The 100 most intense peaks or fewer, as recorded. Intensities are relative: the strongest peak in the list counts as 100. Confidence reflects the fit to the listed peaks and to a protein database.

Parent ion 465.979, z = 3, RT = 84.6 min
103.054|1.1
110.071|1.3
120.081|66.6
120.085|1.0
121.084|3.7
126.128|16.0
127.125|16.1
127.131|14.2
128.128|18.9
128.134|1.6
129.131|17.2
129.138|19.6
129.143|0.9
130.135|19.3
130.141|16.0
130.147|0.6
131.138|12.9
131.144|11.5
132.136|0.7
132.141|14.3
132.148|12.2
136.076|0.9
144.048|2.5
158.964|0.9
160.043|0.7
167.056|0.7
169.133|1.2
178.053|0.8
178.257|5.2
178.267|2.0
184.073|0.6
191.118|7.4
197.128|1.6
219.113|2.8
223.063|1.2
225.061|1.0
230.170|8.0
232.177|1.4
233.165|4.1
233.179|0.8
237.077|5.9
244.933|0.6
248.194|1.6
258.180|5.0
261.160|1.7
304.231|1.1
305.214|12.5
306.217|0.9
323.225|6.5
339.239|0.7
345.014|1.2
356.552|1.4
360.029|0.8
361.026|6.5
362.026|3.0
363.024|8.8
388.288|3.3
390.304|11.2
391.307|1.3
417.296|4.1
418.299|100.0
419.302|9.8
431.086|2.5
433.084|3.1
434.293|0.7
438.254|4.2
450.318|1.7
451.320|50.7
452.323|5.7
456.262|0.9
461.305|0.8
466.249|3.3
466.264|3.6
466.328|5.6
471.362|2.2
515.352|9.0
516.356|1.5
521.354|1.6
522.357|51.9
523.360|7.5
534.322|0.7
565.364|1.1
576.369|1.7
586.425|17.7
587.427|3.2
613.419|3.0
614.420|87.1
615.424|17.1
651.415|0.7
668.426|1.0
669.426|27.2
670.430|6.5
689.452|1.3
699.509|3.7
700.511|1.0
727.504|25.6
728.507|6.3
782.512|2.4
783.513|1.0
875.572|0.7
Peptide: [TMTpro]-LPVIFAK[TMTpro]
Confidence: high
Mods: a TMTpro tag on the N-terminus and a TMTpro tag on K7; Calculated monoisotopic mass: 1394.9147 Da; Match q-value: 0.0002; Source protein: EH domain-containing protein 2 (Ehd2, Q8BH64); Protein positions: 335-341; Taxon: Mus musculus; Observed mass: 1394.915 Da
Peak annotations:
- b1, 418.30
- b3, 614.42
- imm(F), 120.08
- y2, 522.36
- y1, 451.32
- y3, 669.43
- b4, 727.50
- reporter ion, 129.14
- reporter ion, 130.14
- reporter ion, 128.13
- a3, 586.43
- reporter ion, 129.13
- b3 M+1, 615.42
- reporter ion, 127.13
- reporter ion, 126.13
- reporter ion, 130.14
- reporter ion, 132.14
- reporter ion, 127.13
- reporter ion, 131.14
- intact tag, 305.21
- reporter ion, 132.15
- reporter ion, 131.14
- a1, 390.30
- b1 M+1, 419.30
- b2, 515.35
- y2 M+1, 523.36
- internal FA-CO, 191.12
- y3 M+1, 670.43
- b4 M+1, 728.51
- y1 M+1, 452.32
- internal IF-CO, 233.17
- a4, 699.51
- imm(F) M+1, 121.08
- a3 M+1, 587.43
- internal FA, 219.11
- y4, 782.51
- internal IF, 261.16
- reporter ion, 128.13
- internal PV, 197.13
- b2 M+1, 516.36
- a1 M+1, 391.31
- internal PV-CO, 169.13
- y4 M+1, 783.51
- a4 M+1, 700.51
- intact tag M+1, 306.22
- reporter ion, 129.14
- reporter ion, 132.14
- y3-H2O, 651.42
- y1-NH3, 434.29
- reporter ion, 130.15

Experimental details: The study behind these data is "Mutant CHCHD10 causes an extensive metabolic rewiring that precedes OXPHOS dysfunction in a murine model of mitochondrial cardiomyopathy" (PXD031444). The specimen is from Mus musculus. Experimental condition: material: heart. Digestion: trypsin. Data were collected with HCD fragmentation on Orbitrap Fusion Lumos.